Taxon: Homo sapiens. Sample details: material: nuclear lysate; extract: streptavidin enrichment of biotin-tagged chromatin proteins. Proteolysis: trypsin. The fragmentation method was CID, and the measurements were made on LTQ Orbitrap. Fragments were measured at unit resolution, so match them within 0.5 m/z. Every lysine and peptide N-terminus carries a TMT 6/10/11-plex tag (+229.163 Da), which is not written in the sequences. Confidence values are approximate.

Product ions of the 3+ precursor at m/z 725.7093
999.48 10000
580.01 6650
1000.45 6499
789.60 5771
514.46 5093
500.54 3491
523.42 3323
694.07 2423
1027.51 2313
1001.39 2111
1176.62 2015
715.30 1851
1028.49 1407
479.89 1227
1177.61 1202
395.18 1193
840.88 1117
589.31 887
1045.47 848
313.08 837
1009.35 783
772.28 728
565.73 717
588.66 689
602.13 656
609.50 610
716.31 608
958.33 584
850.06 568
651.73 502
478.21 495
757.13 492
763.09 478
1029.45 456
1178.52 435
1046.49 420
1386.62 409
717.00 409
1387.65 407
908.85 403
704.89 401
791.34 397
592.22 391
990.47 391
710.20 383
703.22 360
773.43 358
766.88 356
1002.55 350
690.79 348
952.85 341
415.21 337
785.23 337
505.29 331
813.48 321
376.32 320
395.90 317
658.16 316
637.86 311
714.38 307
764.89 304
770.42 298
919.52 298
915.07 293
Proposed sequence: SVDAIGGESMPIPTIDTSR (90%)
Modified residues: only the fixed ones; Chemical formula: C89[13C]4H156N23[15N]O33S; Precursor mass error: -1.4 ppm; Share of listed intensity explained: 77%; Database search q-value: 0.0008; Protein match: Poly(A) polymerase gamma (PAPOLG, Q9BWT3); Taxon: Homo sapiens; Measured neutral mass: 2174.106 Da
Fragment assignments:
999.48 10000 "y(9)"
580.01 6650 "b(10)-H2O^2+"
1000.45 6499 "y(9) iso1"
789.60 5771 "y(7)"
514.46 5093 "b(9)-H2O^2+"
500.54 3491 "y(9)^2+"
523.42 3323 "b(9)^2+"
694.07 2423 "b(12)^2+"
1027.51 2313 "b(9)-H2O"
1001.39 2111 "none"
1176.62 2015 "b(10)"
715.30 1851 "b(5)"
1028.49 1407 "b(9)-H2O iso1"
479.89 1227 "b(8)^2+"
1177.61 1202 "b(10) iso1"
395.18 1193 "y(7)^2+"
840.88 1117 "b(15)-H2O^2+ or b(15)-NH3^2+"
589.31 887 "none"
1045.47 848 "b(9)"
313.08 837 "none"
1009.35 783 "none"
772.28 728 "none"
565.73 717 "y(10)^2+"
588.66 689 "none"
602.13 656 "b(4)"
609.50 610 "y(11)^2+"
716.31 608 "b(5) iso1"
958.33 584 "b(8)"
850.06 568 "none"
651.73 502 "none"
478.21 495 "y(4)"
757.13 492 "none"
763.09 478 "none"
1029.45 456 "none"
1178.52 435 "none"
1046.49 420 "b(9) iso1"
1386.62 409 "b(12)"
717.00 409 "none"
1387.65 407 "b(12) iso1"
908.85 403 "none"
704.89 401 "none"
791.34 397 "none"
592.22 391 "none"
990.47 391 "none"
710.20 383 "none"
703.22 360 "none"
773.43 358 "none"
766.88 356 "none"
1002.55 350 "none"
690.79 348 "none"
952.85 341 "none"
415.21 337 "none"
785.23 337 "none"
505.29 331 "none"
813.48 321 "none"
376.32 320 "none"
395.90 317 "none"
658.16 316 "none"
637.86 311 "none"
714.38 307 "none"
764.89 304 "none"
770.42 298 "none"
919.52 298 "none"
915.07 293 "none"